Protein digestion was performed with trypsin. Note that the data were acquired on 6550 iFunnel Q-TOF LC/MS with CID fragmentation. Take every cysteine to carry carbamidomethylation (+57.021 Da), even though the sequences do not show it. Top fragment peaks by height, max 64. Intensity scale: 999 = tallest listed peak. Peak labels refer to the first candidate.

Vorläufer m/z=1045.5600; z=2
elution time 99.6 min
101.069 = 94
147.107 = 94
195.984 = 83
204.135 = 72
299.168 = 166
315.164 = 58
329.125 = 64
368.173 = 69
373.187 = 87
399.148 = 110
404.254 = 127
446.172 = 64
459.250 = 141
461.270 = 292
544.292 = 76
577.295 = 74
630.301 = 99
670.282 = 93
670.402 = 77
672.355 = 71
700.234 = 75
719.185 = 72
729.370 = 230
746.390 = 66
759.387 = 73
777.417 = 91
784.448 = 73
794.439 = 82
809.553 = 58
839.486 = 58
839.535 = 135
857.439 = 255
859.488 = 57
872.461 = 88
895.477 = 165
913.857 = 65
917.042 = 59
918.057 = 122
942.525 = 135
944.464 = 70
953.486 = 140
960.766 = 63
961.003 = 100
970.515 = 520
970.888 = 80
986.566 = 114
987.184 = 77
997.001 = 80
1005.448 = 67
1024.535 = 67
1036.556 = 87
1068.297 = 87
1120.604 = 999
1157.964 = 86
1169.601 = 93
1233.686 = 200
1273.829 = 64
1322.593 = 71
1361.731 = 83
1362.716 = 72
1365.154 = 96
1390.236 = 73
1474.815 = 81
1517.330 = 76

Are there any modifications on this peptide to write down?
Modifications to report: none.

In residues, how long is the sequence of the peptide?
Length: 20 residues.

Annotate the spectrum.
ion	m/z
imm(Q)	101.07
y2	204.14
b3	299.17
internal-GSIG	315.16
internal-MLQ	373.19
y4	404.25
y5	461.27
b6	729.37
y8-NH3	777.42
y8	794.44
b7	857.44
y9	895.48
a8	942.53
b8-NH3	953.49
b8	970.52
prec-H2O++	1036.56
y12	1120.60
y13	1233.69
y14	1361.73
y15	1474.82

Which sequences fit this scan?
* VAQWMLQIPGATGYIGSIGK, 99%

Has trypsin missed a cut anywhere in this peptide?
Zero missed sites.

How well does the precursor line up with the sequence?
A theoretical m/z of 1045.5588 puts the error at +1.2 ppm.

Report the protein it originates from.
Adenosine kinase (L484_013051, W9SI26, Morus notabilis), residues 70 to 89.

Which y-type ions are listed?
y2, y4, y5, y8, y9, y12, y13, y14 and y15.